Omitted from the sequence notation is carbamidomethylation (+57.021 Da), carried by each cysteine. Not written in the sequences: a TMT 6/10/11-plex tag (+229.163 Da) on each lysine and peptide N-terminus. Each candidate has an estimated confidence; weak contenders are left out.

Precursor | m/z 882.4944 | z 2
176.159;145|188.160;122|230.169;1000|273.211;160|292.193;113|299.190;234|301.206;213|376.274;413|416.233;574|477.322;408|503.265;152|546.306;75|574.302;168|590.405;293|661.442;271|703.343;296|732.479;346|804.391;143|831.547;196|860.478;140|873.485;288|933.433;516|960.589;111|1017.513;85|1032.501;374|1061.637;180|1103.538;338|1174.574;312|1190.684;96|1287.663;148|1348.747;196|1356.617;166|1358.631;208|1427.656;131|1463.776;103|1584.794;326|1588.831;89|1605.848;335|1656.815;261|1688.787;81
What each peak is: [(376.274, "y1 +K"), (477.322, "y2 +T"), (590.405, "y3 +L"), (661.442, "y4 +A"), (732.479, "y5 +A"), (831.547, "y6 +V"), (960.589, "y7 +E"), (1061.637, "y8 +T"), (1190.684, "y9 +E"), (1348.747, "y11 +SA"), (1463.776, "y12 +D"), (301.206, "b1 +A"), (416.233, "b2 +D"), (503.265, "b3 +S"), (574.302, "b4 +A"), (703.343, "b5 +E"), (804.391, "b6 +T"), (933.433, "b7 +E"), (1032.501, "b8 +V"), (1103.538, "b9 +A"), (1174.574, "b10 +A"), (1287.663, "b11 +L"), (273.211, "a1"), (546.306, "a4"), (873.485, "prec-H2O 2+"), (230.169, "whole tag")]
ID: ADSAETEVAALTK (near certain, 99%)
PTMs: only the fixed ones | Molecular formula: C70[13C]8H132N16[15N]2O27 | Backbone bonds with an ion: 12 of 12 | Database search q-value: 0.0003 | Precursor neutral mass: 1762.974 Da | Order not fixed by the main ion series: none

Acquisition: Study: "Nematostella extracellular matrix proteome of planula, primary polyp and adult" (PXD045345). Source organism: Nematostella vectensis. Proteolysis: trypsin. Mass spectrometer: Q Exactive.